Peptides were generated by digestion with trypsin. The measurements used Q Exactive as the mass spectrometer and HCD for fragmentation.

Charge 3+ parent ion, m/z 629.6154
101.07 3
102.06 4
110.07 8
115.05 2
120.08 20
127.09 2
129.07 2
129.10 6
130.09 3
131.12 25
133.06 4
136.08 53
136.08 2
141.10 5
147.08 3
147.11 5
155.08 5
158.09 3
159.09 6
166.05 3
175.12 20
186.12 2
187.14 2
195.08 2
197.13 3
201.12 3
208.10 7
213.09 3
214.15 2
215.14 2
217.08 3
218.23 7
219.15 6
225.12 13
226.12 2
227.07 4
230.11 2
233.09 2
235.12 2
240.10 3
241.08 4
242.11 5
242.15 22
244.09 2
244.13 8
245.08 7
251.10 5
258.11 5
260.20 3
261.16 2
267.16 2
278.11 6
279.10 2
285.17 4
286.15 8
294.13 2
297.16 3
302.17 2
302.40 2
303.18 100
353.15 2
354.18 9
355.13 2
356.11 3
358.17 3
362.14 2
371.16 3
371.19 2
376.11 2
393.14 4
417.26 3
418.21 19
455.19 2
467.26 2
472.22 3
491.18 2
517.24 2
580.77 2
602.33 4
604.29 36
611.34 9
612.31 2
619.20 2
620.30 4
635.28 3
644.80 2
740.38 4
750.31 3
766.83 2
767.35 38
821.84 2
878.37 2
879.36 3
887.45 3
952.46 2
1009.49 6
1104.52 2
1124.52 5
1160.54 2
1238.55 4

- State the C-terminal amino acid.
  The residue is arginine (R).

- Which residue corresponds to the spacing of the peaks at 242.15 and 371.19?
  A gap of 129.04 fits glutamate (E), residue mass 129.04.

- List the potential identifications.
  IQEDYNDK[+114.0429]YWDQR
Reliability: secure

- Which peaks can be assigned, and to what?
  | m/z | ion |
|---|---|
| 303.18 | y2 |
| 136.08 | imm Y |
| 767.35 | y5 |
| 604.29 | y4 |
| 242.15 | b2 |
| 175.12 | y1 |
| 418.21 | y3 |
| 225.12 | b2-NH3 |
| 286.15 | y2-NH3 |
| 245.08 | int. ED |
| 278.11 | int. YN |
| 159.09 | imm W |
| 1009.49 | y6 |
| 251.10 | int. DY-CO |
| 1124.52 | y7 |
| 258.11 | int. QE |
| 285.17 | y2-H2O |
| 227.07 | int. ED-H2O |
| 102.06 | imm E |
| 393.14 | int. DYN |
| 1238.55 | y8 |
| 101.07 | imm Q |
| 472.22 | int. NDK[+114.0429] |
| 217.08 | int. ED-CO |
| 358.17 | int. DK[+114.0429] |
| 635.28 | int. YNDK[+114.0429] |
| 158.09 | y1-NH3 |
| 240.10 | int. QE-H2O |
| 878.37 | y12-H2O++ |
| 230.11 | int. QE-CO |
| 279.10 | int. DY |
| 371.19 | b3 |
| 214.15 | a2 |
| 244.09 | int. DQ |
| 294.13 | y4-NH3++ |

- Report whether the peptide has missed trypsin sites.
  None were missed.